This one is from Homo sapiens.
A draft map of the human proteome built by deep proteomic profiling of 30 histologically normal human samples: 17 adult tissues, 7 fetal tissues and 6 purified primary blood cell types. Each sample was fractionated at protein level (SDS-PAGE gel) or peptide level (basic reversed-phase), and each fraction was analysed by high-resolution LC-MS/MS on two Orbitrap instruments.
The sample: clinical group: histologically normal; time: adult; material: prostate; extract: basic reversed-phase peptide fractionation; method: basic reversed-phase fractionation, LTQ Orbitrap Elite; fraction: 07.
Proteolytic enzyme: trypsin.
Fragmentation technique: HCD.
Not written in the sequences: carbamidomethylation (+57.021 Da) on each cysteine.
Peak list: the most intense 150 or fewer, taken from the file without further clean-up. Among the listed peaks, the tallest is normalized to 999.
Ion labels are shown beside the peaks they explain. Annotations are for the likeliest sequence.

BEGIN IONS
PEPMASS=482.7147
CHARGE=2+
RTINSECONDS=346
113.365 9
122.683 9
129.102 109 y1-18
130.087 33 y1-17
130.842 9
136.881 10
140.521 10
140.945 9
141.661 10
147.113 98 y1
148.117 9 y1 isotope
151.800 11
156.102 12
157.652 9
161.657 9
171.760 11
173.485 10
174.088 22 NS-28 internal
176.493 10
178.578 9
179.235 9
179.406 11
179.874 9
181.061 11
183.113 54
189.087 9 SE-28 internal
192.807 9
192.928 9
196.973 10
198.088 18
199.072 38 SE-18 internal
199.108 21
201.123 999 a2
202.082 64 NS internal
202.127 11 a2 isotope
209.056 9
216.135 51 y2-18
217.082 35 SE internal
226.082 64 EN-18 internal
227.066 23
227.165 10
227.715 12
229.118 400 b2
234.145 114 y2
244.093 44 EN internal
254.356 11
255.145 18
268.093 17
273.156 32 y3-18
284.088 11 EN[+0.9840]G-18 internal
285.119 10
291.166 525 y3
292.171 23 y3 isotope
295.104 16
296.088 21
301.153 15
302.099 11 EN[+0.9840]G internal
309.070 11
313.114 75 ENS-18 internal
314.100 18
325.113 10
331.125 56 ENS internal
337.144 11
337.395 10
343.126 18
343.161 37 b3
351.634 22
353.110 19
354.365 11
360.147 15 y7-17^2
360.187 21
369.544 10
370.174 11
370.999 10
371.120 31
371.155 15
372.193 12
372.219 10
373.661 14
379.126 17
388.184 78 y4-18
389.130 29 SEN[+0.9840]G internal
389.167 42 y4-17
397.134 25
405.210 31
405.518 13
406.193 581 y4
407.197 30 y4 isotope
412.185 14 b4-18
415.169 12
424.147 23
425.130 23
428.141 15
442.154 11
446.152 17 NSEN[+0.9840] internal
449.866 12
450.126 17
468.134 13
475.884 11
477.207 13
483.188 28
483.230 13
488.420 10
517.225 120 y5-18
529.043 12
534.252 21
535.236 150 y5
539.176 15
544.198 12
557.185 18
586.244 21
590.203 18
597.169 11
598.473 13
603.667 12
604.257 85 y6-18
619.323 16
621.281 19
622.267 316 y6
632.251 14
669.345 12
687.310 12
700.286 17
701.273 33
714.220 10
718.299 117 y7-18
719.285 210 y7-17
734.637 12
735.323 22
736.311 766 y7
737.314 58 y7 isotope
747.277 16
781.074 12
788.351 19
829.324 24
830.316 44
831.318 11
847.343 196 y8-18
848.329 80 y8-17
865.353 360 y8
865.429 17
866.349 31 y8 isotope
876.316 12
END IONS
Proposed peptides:
1) VENSEN[+0.9840]GSK - very high, 99%
Elemental formula: C37H61N11O19; Calculated mass: 963.4145 Da; Precursor error: +0.3 ppm; Share of listed intensity explained: 80%; Bonds covered: 8 of 8; Protein: Myosin light chain kinase, smooth muscle (MYLK, Q15746); Location: 1286-1294; Precursor neutral mass: 963.415 Da; Order not shown by the fragments: none